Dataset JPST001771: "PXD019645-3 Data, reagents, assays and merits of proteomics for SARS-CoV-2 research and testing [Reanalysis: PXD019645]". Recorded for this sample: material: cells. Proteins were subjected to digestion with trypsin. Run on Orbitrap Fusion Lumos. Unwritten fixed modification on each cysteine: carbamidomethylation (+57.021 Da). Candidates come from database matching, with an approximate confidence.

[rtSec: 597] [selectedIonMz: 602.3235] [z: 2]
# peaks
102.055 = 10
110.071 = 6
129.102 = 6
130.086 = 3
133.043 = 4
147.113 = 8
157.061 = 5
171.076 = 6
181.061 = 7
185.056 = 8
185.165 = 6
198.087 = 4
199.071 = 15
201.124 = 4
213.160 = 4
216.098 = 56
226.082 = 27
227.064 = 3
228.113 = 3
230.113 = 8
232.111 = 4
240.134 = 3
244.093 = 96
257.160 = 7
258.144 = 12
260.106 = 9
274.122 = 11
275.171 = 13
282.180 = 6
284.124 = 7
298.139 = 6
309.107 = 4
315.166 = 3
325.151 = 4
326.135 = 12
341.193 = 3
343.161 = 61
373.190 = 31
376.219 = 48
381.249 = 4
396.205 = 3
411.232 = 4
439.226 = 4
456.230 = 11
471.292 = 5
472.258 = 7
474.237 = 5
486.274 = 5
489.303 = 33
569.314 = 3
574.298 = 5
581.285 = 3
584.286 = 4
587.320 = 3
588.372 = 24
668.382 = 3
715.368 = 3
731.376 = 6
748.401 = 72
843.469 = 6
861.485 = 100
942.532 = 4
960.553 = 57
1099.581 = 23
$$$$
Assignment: NEVLCVLTQK 99%
Mods: only the fixed ones | Intensity explained: 82% | Bonds covered: 8 of 9 | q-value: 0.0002 | Observed mass: 1202.632 Da | Residues the ladder does not order: N1-E2
Peak assignments:
m/z 102.055: imm(E)
m/z 129.102: y1-H2O
m/z 130.086: y1-NH3
m/z 133.043: imm(C(cam))
m/z 147.113: y1
m/z 185.165: internal VL-CO
m/z 213.160: internal VL
m/z 216.098: a2
m/z 226.082: b2-H2O
m/z 227.064: b2-NH3
m/z 230.113: internal TQ
m/z 232.111: internal CV-CO
m/z 244.093: b2
m/z 257.160: y2-H2O
m/z 258.144: y2-NH3
m/z 260.106: internal CV
m/z 274.122: internal LC
m/z 275.171: y2
m/z 315.166: a3
m/z 325.151: b3-H2O
m/z 326.135: b3-NH3
m/z 343.161: b3
m/z 373.190: internal VLC
m/z 376.219: y3
m/z 471.292: y4-H2O
m/z 472.258: internal VLCV
m/z 474.237: internal CVLT
m/z 486.274: internal LCVL
m/z 489.303: y4
m/z 588.372: y5
m/z 731.376: y6-NH3
m/z 748.401: y6
m/z 843.469: y7-H2O
m/z 861.485: y7
m/z 960.553: y8